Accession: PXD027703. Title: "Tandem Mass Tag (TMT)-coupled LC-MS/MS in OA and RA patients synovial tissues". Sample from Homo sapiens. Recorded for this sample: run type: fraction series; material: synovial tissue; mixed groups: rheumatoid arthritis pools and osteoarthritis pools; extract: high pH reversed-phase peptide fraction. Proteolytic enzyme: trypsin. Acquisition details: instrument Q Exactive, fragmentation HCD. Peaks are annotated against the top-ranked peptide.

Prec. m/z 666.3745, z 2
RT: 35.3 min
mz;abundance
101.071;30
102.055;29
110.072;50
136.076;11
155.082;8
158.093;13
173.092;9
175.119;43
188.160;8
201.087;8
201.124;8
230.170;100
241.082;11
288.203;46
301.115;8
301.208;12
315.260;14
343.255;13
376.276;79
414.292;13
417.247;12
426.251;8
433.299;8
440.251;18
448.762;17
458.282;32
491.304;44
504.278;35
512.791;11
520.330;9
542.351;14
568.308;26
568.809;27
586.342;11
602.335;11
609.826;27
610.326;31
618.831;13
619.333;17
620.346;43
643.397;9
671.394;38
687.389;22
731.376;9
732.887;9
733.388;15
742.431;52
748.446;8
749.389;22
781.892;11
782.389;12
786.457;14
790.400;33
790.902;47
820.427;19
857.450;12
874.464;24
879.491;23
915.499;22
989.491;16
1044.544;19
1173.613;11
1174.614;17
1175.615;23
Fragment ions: cleaved tag (230.170), y2 (288.203), y1 (175.119), b2 (458.282), immonium Q (101.071), immonium E (102.055), y7 (874.464), b6 (915.499), b4 (687.389), b7 (1044.544), y8 (989.491), b5 (786.457), a1 (315.260), b1 (343.255), y1-NH3 (158.093), y3 (417.247), b3 (586.342)
Ranked matches: {"[+229.1629]-IDQTVEELR": "99%"}
Modified residues: a TMT 6/10/11-plex tag on the N-terminus
Formula: C54[13C]4H99N14[15N]O20
Matched intensity: 33%
Bonds covered: 8 of 8
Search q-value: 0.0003
Measured neutral mass: 1330.734 Da
Residues whose order the peaks leave open: none